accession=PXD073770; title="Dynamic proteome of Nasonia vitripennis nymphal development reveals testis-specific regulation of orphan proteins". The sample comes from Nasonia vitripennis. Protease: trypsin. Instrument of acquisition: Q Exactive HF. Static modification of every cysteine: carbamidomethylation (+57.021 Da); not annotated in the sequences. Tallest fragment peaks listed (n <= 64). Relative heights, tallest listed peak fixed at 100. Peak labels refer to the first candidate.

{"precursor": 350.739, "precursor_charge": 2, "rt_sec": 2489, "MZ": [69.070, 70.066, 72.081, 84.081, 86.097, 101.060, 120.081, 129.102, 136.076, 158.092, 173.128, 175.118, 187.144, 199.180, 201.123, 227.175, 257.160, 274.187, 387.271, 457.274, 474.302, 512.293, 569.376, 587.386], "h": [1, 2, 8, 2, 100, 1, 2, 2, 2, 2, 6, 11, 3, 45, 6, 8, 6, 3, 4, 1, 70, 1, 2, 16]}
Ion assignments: {"y5": 474.302, "y6": 587.386, "b2": 227.175, "y1-H2O": 129.102, "y2-NH3": 201.123, "y3-H2O": 257.160, "y5-NH3": 457.274, "a2": 199.180, "Imm-K-NH3": 84.081, "Imm-L/I": 86.097}
Top hit: LLKAGAK [0.35]; alternatively LIKAGAK [0.35]